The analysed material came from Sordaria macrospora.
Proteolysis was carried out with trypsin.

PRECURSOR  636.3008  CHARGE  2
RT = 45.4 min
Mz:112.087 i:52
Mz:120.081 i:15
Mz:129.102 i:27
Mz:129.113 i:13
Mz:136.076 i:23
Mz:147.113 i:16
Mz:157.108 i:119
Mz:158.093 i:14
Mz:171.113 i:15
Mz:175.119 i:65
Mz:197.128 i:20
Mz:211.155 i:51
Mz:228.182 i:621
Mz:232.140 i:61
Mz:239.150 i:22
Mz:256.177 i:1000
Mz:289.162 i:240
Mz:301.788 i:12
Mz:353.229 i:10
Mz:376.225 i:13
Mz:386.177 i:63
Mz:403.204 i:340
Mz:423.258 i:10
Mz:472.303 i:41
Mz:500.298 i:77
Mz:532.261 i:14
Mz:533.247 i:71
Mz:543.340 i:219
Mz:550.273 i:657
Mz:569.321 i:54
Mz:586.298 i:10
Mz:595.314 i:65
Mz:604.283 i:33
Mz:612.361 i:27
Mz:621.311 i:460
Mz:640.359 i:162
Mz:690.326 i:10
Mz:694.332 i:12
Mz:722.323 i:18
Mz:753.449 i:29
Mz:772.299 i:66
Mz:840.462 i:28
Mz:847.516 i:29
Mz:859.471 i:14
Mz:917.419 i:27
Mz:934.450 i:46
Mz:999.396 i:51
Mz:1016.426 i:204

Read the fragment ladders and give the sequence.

At charge 2+, a precursor m/z of 636.3008 gives a neutral mass of 1270.587 Da.

The y series is read from the C-terminus and starts from water plus a proton (19.018):
y1 175.119: +156.101 = R
y2 232.140: +57.021 = G
y3 289.162: +57.022 = G
y4 403.204: +114.042 = N
y5 550.273: +147.069 = F
y6 621.311: +71.038 = A
y7 772.299: +150.988 = C(+47.98)
y9 1016.426: +244.127 = a mass that would fit F + P, or L/I + M
From the last y ion to the intact peptide (MH+): 255.17 = a mass that would fit R + V

b series, N-terminal residue first, counted from a proton (1.007):
b2 256.177: +255.170 = a mass that would fit R + V
b3 353.229: +97.052 = P
b4 500.298: +147.069 = F
b ion 722.323: +222.025 = a gap, not read here

From these steps alone: [255.170 Da]PFC(+47.98)AFNGGR.

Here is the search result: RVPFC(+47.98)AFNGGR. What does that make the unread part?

- RV: calculated 255.170, observed 255.170
The whole peptide comes to 1270.588 Da, against 1270.587 measured.

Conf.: 90%
What each peak is: 256.177 is b2, 550.273 is y5, 228.182 is a2, 621.311 is y6, 403.204 is y4, 289.162 is y3, 1016.426 is y9, 157.108 is y1-18, 500.298 is b4, 533.247 is y5-17, 772.299 is y7, 175.119 is y1, 386.177 is y4-17, 232.140 is y2, 112.087 is immonium R-17, 999.396 is y9-17, 472.303 is a4, 604.283 is y6-17, 239.150 is b2-17, 197.128 is VP internal, 722.323 is b6, 120.081 is immonium F, 158.093 is y1-17, 129.113 is a1, 694.332 is a6, 353.229 is b3